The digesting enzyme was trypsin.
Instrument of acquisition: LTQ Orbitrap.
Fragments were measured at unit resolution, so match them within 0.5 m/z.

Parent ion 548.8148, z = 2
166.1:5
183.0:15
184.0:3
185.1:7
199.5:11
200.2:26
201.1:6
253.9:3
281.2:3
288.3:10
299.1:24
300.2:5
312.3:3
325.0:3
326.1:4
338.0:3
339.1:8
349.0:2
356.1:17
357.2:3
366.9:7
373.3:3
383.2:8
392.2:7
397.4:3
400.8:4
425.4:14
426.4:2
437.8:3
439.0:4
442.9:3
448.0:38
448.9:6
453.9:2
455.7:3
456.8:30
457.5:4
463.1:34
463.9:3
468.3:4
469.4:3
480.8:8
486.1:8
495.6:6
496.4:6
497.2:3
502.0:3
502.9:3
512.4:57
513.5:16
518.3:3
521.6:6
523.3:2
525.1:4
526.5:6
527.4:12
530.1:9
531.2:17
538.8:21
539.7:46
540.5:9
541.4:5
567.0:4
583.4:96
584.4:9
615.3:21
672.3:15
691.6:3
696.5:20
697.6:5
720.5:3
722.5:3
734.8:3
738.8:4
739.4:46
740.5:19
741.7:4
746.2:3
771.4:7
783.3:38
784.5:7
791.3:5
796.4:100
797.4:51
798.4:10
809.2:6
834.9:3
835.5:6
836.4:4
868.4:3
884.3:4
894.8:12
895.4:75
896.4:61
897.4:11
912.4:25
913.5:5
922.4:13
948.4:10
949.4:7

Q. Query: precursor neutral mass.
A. Taking the proton mass 1.00728 off the m/z and then multiplying by 2 gives 1095.615 Da.

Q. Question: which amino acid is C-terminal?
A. The residue is arginine (R).

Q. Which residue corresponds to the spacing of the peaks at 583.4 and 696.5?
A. Gap 113.1: leucine or isoleucine (L/I), residue mass 113.1.

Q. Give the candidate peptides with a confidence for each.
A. ALESIASHLR (prob. 99%)

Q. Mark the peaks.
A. y2 at 288.3, y3 at 425.4, y4 at 512.4, y5 at 583.4, y6 at 696.5, y7 at 783.3, y8 at 912.4, y8++ at 456.8, b2 at 185.1, b7 at 672.3, b9 at 922.4, b4-H2O at 383.2, b5-H2O at 496.4, a4 at 373.3, precursor-H2O++ at 539.7, y3 isotope at 426.4, y5 isotope at 584.4, y6 isotope at 697.6, y7 isotope at 784.5, y8 isotope at 913.5

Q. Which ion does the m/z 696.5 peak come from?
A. The m/z 696.5 peak is y6, meaning the last 6 residues (IASHLR), charge 1+.

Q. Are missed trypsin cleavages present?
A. No missed sites.